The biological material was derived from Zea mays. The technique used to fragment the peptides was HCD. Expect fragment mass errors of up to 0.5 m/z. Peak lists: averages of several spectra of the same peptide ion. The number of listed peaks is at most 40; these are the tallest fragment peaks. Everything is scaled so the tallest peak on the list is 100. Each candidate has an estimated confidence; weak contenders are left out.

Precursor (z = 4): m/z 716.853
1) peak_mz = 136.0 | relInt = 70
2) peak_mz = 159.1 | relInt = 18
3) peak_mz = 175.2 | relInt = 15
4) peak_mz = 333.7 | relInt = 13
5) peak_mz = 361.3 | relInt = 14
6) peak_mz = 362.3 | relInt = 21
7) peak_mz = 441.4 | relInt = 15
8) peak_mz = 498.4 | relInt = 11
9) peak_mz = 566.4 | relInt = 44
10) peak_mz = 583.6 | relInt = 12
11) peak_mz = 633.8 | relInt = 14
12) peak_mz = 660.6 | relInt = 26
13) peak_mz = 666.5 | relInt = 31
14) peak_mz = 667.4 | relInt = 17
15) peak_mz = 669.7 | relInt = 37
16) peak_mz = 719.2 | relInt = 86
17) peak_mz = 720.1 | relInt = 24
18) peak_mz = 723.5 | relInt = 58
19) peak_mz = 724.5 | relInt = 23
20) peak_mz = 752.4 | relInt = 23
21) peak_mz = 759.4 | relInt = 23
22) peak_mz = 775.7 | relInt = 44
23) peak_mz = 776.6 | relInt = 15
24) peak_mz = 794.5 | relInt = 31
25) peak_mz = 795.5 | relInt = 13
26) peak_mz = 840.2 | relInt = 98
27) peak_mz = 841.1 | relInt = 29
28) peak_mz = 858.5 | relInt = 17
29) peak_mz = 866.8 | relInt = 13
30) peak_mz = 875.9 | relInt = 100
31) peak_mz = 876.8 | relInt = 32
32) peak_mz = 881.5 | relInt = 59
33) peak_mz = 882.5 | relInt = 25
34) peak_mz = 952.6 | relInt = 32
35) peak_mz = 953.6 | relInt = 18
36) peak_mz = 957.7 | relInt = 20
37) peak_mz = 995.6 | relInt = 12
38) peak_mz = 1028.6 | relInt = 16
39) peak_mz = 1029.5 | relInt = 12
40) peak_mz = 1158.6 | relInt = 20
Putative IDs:
#1 DRGSMPDVVAHTAVLEAYASAGPAHWR	0.99
PTMs: none; Molecular formula: C125H190N38O38S; Monoisotopic mass: 2863.3824 Da; Share of listed intensity explained: 81%; Backbone bonds with an ion: 18 of 26
Peak assignments: b17++ 875.9, b16++ 840.2, b14++ 719.2, imm Y 136.0, y8 881.5, y6 723.5, b15++ 775.7, b13++ 669.7, y9 952.6, y5 666.5, y7 794.5, b13-H2O++ 660.6, y8 iso1 882.5, y6 iso1 724.5, b7 759.4, y6++ 362.3, y9 iso1 953.6, imm W 159.1, b8 858.5, y5 iso1 667.4, b10 1028.6, y8++ 441.4, y1 175.2, b12++ 633.8, y2 361.3, b17-H2O++ 866.8, y7 iso1 795.5, b10 iso1 1029.5, b11++ 583.6, y3 498.4